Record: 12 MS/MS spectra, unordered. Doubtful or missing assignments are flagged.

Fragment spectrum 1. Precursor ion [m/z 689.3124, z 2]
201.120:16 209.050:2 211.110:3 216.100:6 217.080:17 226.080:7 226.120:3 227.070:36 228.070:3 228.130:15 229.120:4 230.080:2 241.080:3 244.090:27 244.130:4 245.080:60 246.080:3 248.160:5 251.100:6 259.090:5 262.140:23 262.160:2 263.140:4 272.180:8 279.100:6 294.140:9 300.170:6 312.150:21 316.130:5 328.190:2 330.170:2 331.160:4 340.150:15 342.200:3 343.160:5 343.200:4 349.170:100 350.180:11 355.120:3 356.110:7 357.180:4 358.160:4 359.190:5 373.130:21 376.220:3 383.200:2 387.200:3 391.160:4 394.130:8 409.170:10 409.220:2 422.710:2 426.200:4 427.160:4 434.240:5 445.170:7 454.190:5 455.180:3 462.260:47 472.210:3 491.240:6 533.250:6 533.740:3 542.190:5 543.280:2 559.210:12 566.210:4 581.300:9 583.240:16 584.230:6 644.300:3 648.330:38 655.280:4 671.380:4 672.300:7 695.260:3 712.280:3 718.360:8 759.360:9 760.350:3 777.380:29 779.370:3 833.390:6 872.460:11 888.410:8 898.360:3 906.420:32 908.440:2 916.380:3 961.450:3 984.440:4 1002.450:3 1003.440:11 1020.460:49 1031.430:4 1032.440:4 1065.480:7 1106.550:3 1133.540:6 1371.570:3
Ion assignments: [(262.140, "y2"), (349.170, "y3"), (462.260, "y4"), (648.330, "y5"), (777.380, "y6"), (906.420, "y7"), (1020.460, "y8"), (1133.540, "y9"), (245.080, "b2"), (358.160, "b3"), (472.210, "b4"), (916.380, "b7"), (244.130, "y2-H2O"), (331.160, "y3-H2O"), (759.360, "y6-H2O"), (760.350, "y6-NH3"), (888.410, "y7-H2O"), (1002.450, "y8-H2O"), (1003.440, "y8-NH3"), (227.070, "b2-H2O"), (340.150, "b3-H2O"), (454.190, "b4-H2O"), (455.180, "b4-NH3"), (583.240, "b5-H2O"), (584.230, "b5-NH3"), (712.280, "b6-H2O"), (898.360, "b7-H2O"), (217.080, "a2"), (330.170, "a3"), (229.120, "internal DI"), (241.080, "internal EE-H2O"), (259.090, "internal EE"), (300.170, "internal WI"), (316.130, "internal EW"), (343.160, "internal DIN"), (357.180, "internal INE"), (387.200, "internal WIS"), (427.160, "internal EEW-H2O"), (445.170, "internal EEW")]
Ranking:
1. EDINEEWISDK [0.99]
Molecular formula: C59H88N14O24; Monoisotopic mass: 1376.6096 Da; Mass error: +0.5 ppm; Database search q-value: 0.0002; Protein: NADH-ubiquinone oxidoreductase 75 kDa subunit, mitochondrial (Ndufs1, Q66HF1); Taxon: Rattus norvegicus

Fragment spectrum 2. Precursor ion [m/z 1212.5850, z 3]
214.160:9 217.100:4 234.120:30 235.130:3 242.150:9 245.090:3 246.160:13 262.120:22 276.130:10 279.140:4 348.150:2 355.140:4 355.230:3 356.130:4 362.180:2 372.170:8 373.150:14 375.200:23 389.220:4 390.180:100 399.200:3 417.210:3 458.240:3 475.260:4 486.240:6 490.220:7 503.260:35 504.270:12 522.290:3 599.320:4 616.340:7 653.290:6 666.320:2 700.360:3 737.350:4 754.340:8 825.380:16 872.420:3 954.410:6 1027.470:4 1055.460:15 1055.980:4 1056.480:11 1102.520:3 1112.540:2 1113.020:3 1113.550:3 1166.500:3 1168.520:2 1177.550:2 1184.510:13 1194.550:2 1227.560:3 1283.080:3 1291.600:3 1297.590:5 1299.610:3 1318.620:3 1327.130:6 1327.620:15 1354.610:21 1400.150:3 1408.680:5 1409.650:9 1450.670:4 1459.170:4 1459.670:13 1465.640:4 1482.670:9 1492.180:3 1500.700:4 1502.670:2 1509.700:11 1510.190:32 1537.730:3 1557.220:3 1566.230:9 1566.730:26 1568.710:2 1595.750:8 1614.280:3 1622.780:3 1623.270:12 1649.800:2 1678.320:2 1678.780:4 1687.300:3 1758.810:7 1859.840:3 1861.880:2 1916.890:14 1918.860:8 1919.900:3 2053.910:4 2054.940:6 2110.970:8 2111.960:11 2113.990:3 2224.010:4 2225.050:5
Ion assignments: [(246.160, "y2"), (375.200, "y3"), (490.220, "y4"), (653.290, "y5"), (754.340, "y6"), (825.380, "y7"), (954.410, "y8"), (1055.460, "y9"), (1184.510, "y10"), (1297.590, "y11"), (1354.610, "y12"), (1482.670, "y13"), (1595.750, "y14"), (1758.810, "y15"), (1859.840, "y16"), (1916.890, "y17"), (2053.910, "y18"), (1027.470, "y18^2+"), (2110.970, "y19"), (1055.980, "y19^2+"), (2224.010, "y20"), (1112.540, "y20^2+"), (1227.560, "y22^2+"), (1291.600, "y23^2+"), (1327.130, "y24^2+"), (1408.680, "y25^2+"), (1459.170, "y26^2+"), (1509.700, "y27^2+"), (1566.230, "y28^2+"), (1622.780, "y29^2+"), (262.120, "b2"), (390.180, "b3"), (503.260, "b4"), (616.340, "b5"), (1166.500, "y10-H2O"), (1465.640, "y13-NH3"), (1168.520, "y21-NH3^2+"), (1283.080, "y23-NH3^2+"), (1318.620, "y24-NH3^2+"), (1400.150, "y25-NH3^2+"), (1450.670, "y26-NH3^2+"), (1500.700, "y27-H2O^2+"), (1557.220, "y28-H2O^2+"), (1614.280, "y29-NH3^2+"), (1678.320, "y30-NH3^2+"), (245.090, "b2-NH3"), (372.170, "b3-H2O"), (373.150, "b3-NH3"), (486.240, "b4-NH3"), (599.320, "b5-NH3"), (700.360, "b6-NH3"), (234.120, "a2"), (362.180, "a3"), (242.150, "internal QI"), (389.220, "internal FQI"), (1056.480, "y19^2+ isotope"), (1459.670, "y26^2+ isotope"), (1510.190, "y27^2+ isotope"), (1566.730, "y28^2+ isotope"), (1623.270, "y29^2+ isotope"), (2111.960, "y19 isotope")]
Ranking:
1. NFQIITTYAQTELGHGTYLQGLETEATYDEAR picked at isotope +2 [0.95]
Molecular formula: C160H241N41O56; Monoisotopic mass: 3632.7271 Da; Protein: Peroxisomal acyl-coenzyme A oxidase 2 (Acox2, P97562); Taxon: Rattus norvegicus

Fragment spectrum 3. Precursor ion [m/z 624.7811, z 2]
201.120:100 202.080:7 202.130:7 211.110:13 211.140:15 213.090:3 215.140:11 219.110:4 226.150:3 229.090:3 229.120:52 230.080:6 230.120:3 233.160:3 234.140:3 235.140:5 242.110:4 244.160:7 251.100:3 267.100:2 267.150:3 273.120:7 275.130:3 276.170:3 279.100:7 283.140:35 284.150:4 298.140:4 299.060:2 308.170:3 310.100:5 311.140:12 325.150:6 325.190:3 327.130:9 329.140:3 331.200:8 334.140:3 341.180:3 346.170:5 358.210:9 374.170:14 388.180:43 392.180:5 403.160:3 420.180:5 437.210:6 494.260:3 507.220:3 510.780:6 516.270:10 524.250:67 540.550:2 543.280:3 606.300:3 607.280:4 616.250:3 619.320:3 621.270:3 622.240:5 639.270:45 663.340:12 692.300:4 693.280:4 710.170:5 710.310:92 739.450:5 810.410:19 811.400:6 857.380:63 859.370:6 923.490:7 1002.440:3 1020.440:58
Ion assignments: [(437.210, "y3"), (524.250, "y4"), (639.270, "y5"), (710.310, "y6"), (857.380, "y7"), (1020.440, "y8"), (229.120, "b2"), (392.180, "b3"), (273.120, "y2-NH3"), (420.180, "y3-NH3"), (507.220, "y4-NH3"), (621.270, "y5-H2O"), (622.240, "y5-NH3"), (311.140, "y5-H2O^2+"), (692.300, "y6-H2O"), (693.280, "y6-NH3"), (1002.440, "y8-H2O"), (211.110, "b2-H2O"), (374.170, "b3-H2O"), (201.120, "a2"), (334.140, "internal FAD")]
Ranking:
1. EVYFADSFDR [0.99]
Molecular formula: C57H77N13O19; Monoisotopic mass: 1247.5459 Da; Mass error: +1.4 ppm; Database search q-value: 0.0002; Protein: Calnexin (Canx, P35565); Taxon: Rattus norvegicus

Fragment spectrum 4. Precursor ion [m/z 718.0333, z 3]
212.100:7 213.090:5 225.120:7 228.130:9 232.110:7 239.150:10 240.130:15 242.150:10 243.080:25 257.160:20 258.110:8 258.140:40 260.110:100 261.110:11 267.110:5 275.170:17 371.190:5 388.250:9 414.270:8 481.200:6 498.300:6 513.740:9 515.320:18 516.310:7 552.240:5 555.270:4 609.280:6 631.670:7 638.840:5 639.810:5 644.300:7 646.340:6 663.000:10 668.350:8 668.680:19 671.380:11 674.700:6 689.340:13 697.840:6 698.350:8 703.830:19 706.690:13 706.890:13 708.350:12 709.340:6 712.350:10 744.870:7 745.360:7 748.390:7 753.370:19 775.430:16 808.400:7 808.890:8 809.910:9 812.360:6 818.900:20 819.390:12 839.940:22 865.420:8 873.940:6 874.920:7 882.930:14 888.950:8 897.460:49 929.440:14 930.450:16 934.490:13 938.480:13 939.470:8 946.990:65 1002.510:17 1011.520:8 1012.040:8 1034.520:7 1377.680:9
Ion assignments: [(275.170, "y2"), (388.250, "y3"), (516.310, "y4"), (671.380, "y11^2+"), (706.890, "y12^2+"), (775.430, "y13^2+"), (839.940, "y14^2+"), (897.460, "y15^2+"), (946.990, "y16^2+"), (631.670, "y16^3+"), (260.110, "b2"), (697.840, "b12^2+"), (818.900, "b14^2+"), (882.930, "b15^2+"), (939.470, "b16^2+"), (257.160, "y2-H2O"), (258.140, "y2-NH3"), (888.950, "y15-NH3^2+"), (938.480, "y16-NH3^2+"), (1002.510, "y17-NH3^2+"), (243.080, "b2-NH3"), (745.360, "b13-H2O^2+"), (930.450, "b16-H2O^2+"), (232.110, "a2"), (712.350, "precursor-NH3^3+"), (242.150, "internal QL"), (258.110, "internal EQ"), (267.110, "internal EH"), (371.190, "internal LEQ")]
Ranking:
1. MQVDEHARPQTTLEQLQK [0.99]
Molecular formula: C90H150N28O31S; Monoisotopic mass: 2151.0743 Da; Mass error: +1.8 ppm; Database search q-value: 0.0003; Protein: Acetyl-CoA acyltransferase 2 (Acaa2, A0A0G2K642); Taxon: Rattus norvegicus

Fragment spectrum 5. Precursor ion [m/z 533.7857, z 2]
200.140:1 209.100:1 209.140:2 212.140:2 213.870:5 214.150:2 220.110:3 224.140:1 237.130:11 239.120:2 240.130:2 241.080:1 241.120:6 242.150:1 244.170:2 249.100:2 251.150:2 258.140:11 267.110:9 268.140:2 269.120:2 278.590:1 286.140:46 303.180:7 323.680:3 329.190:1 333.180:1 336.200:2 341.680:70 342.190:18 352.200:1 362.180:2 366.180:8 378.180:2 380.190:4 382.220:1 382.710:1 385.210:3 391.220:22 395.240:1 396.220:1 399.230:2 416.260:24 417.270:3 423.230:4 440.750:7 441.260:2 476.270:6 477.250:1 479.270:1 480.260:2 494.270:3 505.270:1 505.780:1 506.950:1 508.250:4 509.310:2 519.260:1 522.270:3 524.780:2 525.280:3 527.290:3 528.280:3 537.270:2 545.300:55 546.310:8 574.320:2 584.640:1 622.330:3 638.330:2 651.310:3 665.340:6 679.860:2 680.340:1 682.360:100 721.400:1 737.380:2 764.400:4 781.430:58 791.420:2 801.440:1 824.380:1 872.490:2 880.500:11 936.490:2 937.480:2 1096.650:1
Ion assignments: [(303.180, "y2"), (416.260, "y3"), (545.300, "y4"), (682.360, "y5"), (341.680, "y5^2+"), (781.430, "y6"), (391.220, "y6^2+"), (880.500, "y7"), (440.750, "y7^2+"), (476.270, "y8^2+"), (286.140, "b3"), (385.210, "b4"), (522.270, "b5"), (651.310, "b6"), (764.400, "b7"), (399.230, "y3-NH3"), (527.290, "y4-H2O"), (528.280, "y4-NH3"), (665.340, "y5-NH3"), (382.220, "y6-H2O^2+"), (382.710, "y6-NH3^2+"), (258.140, "a3"), (494.270, "a5"), (524.780, "precursor-H2O^2+"), (525.280, "precursor-NH3^2+"), (242.150, "internal IQ"), (249.100, "internal HE-H2O"), (267.110, "internal HE"), (362.180, "internal HEI-H2O"), (366.180, "internal VHE"), (380.190, "internal HEI"), (508.250, "internal HEIQ")]
Ranking:
1. DAVVHEIQR [0.99]
Molecular formula: C45H75N15O15; Monoisotopic mass: 1065.5567 Da; Mass error: +0.1 ppm; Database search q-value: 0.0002

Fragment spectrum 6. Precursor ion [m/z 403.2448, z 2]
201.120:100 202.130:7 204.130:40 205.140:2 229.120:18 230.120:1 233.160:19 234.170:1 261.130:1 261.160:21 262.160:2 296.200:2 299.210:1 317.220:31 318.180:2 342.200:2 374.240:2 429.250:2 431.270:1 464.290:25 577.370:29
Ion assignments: [(317.220, "y3"), (464.290, "y4"), (577.370, "y5"), (229.120, "b2"), (342.200, "b3"), (299.210, "y3-H2O"), (261.160, "internal LF"), (318.180, "internal FLG"), (431.270, "internal LFLG")]
Ranking:
1. DLLFLGK [0.80]
2. anything else [0.20]

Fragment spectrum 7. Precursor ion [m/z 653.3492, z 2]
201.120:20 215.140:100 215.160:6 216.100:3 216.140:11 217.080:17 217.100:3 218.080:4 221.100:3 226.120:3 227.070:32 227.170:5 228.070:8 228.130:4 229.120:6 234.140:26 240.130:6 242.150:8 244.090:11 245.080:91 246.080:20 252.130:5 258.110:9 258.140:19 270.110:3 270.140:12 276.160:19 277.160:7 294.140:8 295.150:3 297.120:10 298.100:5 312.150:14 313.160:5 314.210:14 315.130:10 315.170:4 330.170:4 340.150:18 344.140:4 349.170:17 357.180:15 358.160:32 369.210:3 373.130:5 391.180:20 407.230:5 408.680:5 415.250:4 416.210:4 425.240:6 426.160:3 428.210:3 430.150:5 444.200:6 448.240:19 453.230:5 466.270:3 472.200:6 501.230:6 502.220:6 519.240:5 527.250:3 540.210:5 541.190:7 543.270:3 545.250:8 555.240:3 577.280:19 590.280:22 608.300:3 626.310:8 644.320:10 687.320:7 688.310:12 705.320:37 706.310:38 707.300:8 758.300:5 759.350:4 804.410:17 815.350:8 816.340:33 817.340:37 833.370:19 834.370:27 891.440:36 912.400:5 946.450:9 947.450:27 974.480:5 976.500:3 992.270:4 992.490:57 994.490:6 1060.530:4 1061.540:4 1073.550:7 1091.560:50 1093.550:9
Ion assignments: [(349.170, "y3"), (448.240, "y4"), (577.280, "y5"), (804.410, "y7"), (891.440, "y8"), (992.490, "y9"), (1091.560, "y10"), (215.140, "b2"), (314.210, "b3"), (415.250, "b4"), (687.320, "y6-H2O"), (688.310, "y6-NH3"), (974.480, "y9-H2O"), (1073.550, "y10-H2O"), (472.200, "internal QEVD")]
Ranking:
1. TIVTSVQEVDSK [0.99]
Molecular formula: C55H96N14O22; Monoisotopic mass: 1304.6824 Da; Mass error: +1.1 ppm; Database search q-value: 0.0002; Protein: Basigin (Bsg, P26453); Taxon: Rattus norvegicus

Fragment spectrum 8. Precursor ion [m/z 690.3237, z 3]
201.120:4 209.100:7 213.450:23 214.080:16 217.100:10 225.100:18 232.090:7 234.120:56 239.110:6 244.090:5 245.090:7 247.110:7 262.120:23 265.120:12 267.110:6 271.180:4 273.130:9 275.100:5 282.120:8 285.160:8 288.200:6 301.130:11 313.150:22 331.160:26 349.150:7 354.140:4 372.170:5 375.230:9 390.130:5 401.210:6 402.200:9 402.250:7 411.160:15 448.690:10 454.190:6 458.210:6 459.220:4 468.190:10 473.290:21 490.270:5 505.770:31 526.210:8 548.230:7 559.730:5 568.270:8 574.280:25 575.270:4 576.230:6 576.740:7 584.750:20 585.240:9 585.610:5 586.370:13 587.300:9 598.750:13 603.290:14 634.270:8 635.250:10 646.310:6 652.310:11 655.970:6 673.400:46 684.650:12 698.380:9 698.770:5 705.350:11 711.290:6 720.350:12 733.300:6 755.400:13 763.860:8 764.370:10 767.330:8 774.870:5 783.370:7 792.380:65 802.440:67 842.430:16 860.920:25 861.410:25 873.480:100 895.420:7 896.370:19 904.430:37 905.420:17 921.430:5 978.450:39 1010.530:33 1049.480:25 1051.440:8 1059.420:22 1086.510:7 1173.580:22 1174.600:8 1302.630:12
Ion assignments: [(288.200, "y2"), (402.250, "y3"), (473.290, "y4"), (586.370, "y5"), (673.400, "y6"), (802.440, "y7"), (873.480, "y8"), (1010.530, "y9"), (505.770, "y9^2+"), (1173.580, "y10"), (587.300, "y10^2+"), (1302.630, "y11"), (720.350, "y12^2+"), (763.860, "y13^2+"), (792.380, "y14^2+"), (860.920, "y15^2+"), (574.280, "y15^3+"), (904.430, "y16^2+"), (603.290, "y16^3+"), (652.310, "y17^3+"), (262.120, "b2"), (349.150, "b3"), (767.330, "b7"), (896.370, "b8"), (448.690, "b8^2+"), (1059.420, "b9"), (598.750, "b10^2+"), (634.270, "b11^2+"), (271.180, "y2-NH3"), (783.370, "y14-H2O^2+"), (895.420, "y16-H2O^2+"), (245.090, "b2-NH3"), (468.190, "b4-H2O"), (526.210, "b5-NH3"), (733.300, "b13-H2O^2+"), (234.120, "a2"), (684.650, "precursor-NH3^3+"), (225.100, "internal SH"), (267.110, "internal HE"), (282.120, "internal SHG"), (301.130, "internal YH"), (354.140, "internal SHE"), (372.170, "internal FSH"), (411.160, "internal GSHE")]
Ranking:
1. NFSHGSHEYHAESIANIR [0.99]
Molecular formula: C89H129N29O29; Monoisotopic mass: 2067.9511 Da; Mass error: -0.9 ppm; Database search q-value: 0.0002; Protein: Pyruvate kinase PKLR (Pklr, P12928); Taxon: Rattus norvegicus

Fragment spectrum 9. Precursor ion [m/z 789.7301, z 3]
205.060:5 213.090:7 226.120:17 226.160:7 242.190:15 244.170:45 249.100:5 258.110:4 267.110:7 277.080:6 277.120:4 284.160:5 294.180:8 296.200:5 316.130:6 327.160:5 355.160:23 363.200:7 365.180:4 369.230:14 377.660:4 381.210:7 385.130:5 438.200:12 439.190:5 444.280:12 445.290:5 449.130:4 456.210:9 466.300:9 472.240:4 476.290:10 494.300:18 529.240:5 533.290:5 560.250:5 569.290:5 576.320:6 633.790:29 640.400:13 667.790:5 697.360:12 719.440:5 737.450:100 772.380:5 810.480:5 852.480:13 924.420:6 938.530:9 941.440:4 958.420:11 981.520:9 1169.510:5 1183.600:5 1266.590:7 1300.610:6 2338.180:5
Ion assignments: [(444.280, "y4"), (640.400, "y6"), (737.450, "y7"), (369.230, "y7^2+"), (852.480, "y8"), (981.520, "y9"), (1300.610, "y12"), (242.190, "b2"), (810.480, "b7"), (938.530, "b8"), (719.440, "y7-H2O"), (226.120, "internal PQ"), (258.110, "internal QE"), (284.160, "internal PVS"), (294.180, "internal PPV"), (355.160, "internal PQE"), (381.210, "internal PPVS"), (449.130, "internal EN[Deamidated]GM[Oxidation]"), (456.210, "internal PQET"), (472.240, "internal QETL"), (569.290, "internal PQETL")]
Ranking:
1. LKPQETLQEN[Deamidated]GM[Oxidation]EDPPVSLPK [0.90]
Molecular formula: C102H167N25O37S; Monoisotopic mass: 2366.1675 Da; Mass error: +0.4 ppm

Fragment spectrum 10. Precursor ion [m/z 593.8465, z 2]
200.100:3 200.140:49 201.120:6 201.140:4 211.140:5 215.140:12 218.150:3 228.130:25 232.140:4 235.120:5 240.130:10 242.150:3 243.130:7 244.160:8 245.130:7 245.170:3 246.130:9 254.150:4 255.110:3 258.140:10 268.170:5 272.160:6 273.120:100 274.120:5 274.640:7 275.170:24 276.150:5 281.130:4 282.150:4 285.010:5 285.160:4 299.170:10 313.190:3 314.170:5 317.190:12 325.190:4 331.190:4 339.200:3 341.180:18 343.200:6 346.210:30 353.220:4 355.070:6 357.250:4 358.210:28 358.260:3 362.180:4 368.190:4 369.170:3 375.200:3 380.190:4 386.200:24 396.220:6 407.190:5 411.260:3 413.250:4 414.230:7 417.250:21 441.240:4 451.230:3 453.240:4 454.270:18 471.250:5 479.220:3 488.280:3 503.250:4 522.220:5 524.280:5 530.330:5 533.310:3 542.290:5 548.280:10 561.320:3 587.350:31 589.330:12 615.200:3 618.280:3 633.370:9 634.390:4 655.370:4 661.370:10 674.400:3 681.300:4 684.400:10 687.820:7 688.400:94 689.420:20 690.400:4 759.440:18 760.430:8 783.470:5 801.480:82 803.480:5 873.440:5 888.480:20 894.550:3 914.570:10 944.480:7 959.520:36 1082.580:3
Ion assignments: [(218.150, "y2"), (275.170, "y3"), (346.210, "y4"), (417.250, "y5"), (530.330, "y6"), (587.350, "y7"), (688.400, "y8"), (801.480, "y9"), (914.570, "y10"), (273.120, "b3"), (386.200, "b4"), (200.140, "y2-H2O"), (201.120, "y2-NH3"), (258.140, "y3-NH3"), (783.470, "y9-H2O"), (255.110, "b3-H2O"), (368.190, "b4-H2O"), (369.170, "b4-NH3"), (358.210, "a4"), (215.140, "internal IT"), (242.150, "internal GLA"), (254.150, "internal ITG-H2O"), (272.160, "internal ITG"), (313.190, "internal GLAA"), (343.200, "internal TGLA")]
Ranking:
1. TGNIITGLAAGAK [0.99]
Molecular formula: C51H91N15O17; Monoisotopic mass: 1185.6717 Da; Mass error: +5.7 ppm; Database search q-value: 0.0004; Protein: Carbamoyl-phosphate synthase [ammonia], mitochondrial (Cps1, P07756); Taxon: Rattus norvegicus

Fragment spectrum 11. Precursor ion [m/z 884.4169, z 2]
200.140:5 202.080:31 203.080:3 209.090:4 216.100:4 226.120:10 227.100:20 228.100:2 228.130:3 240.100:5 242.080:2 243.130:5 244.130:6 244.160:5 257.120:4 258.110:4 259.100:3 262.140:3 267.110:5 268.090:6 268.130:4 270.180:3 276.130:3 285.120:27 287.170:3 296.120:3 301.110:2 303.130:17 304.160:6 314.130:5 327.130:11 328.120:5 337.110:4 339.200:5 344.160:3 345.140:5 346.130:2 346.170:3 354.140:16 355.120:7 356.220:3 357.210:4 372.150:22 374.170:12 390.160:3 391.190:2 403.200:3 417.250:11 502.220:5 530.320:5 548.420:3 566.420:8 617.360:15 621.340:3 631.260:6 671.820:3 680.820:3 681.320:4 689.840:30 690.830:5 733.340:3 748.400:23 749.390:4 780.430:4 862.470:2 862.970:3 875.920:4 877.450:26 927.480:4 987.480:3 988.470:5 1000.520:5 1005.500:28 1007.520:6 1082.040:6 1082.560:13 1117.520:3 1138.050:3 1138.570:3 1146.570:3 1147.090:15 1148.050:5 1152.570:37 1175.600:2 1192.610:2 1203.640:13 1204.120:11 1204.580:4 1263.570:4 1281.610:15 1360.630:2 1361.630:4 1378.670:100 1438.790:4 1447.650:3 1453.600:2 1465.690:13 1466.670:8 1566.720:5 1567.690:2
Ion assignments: [(304.160, "y2"), (417.250, "y3"), (530.320, "y4"), (617.360, "y5"), (748.400, "y6"), (877.450, "y7"), (1005.500, "y8"), (1152.570, "y9"), (1281.610, "y10"), (1378.670, "y11"), (689.840, "y11^2+"), (1465.690, "y12"), (733.340, "y12^2+"), (1566.720, "y13"), (202.080, "b2"), (303.130, "b3"), (390.160, "b4"), (987.480, "y8-H2O"), (988.470, "y8-NH3"), (1360.630, "y11-H2O"), (1361.630, "y11-NH3"), (680.820, "y11-H2O^2+"), (681.320, "y11-NH3^2+"), (285.120, "b3-H2O"), (372.150, "b4-H2O"), (1447.650, "b13-NH3"), (209.090, "internal PE-H2O"), (227.100, "internal PE"), (258.110, "internal QE"), (374.170, "internal PEF")]
Ranking:
1. SNTSPEFQEMSLLER [0.99]
Molecular formula: C74H118N20O28S; Monoisotopic mass: 1766.8145 Da; Mass error: +2.7 ppm; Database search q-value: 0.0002; Protein: Phosphatidylinositol-3-phosphatase SAC1 (Sacm1l, Q9ES21); Taxon: Rattus norvegicus

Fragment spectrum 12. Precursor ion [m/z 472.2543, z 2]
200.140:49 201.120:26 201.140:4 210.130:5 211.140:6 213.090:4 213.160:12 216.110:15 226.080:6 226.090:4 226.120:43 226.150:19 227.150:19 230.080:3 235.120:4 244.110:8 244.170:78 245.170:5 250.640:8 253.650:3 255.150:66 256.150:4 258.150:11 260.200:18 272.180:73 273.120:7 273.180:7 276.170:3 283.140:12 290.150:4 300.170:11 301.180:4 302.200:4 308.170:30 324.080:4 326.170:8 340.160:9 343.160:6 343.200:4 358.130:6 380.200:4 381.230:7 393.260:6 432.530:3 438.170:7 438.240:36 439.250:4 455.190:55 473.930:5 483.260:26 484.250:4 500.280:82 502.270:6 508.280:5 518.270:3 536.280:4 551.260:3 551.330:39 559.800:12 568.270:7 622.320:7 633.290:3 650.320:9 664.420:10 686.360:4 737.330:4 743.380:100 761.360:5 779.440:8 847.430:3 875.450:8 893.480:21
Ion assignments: [(290.150, "y2"), (500.280, "y4"), (250.640, "y4^2+"), (686.360, "y5"), (743.380, "y6"), (201.120, "b2"), (258.150, "b3"), (273.120, "y2-NH3"), (483.260, "y4-NH3"), (326.170, "internal PLD")]
Ranking:
1. TVGWPLDR [0.90]
Molecular formula: C43H66N12O12; Monoisotopic mass: 942.4923 Da; Mass error: +1.8 ppm; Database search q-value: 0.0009; Protein: Electron transfer flavoprotein-ubiquinone oxidoreductase, mitochondrial (Etfdh, Q6UPE1); Taxon: Rattus norvegicus

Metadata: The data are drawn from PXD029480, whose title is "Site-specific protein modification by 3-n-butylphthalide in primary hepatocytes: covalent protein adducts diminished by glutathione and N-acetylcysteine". The biological material was derived from Rattus norvegicus. Protein cleavage by trypsin. Spectrometer: Q Exactive HF-X.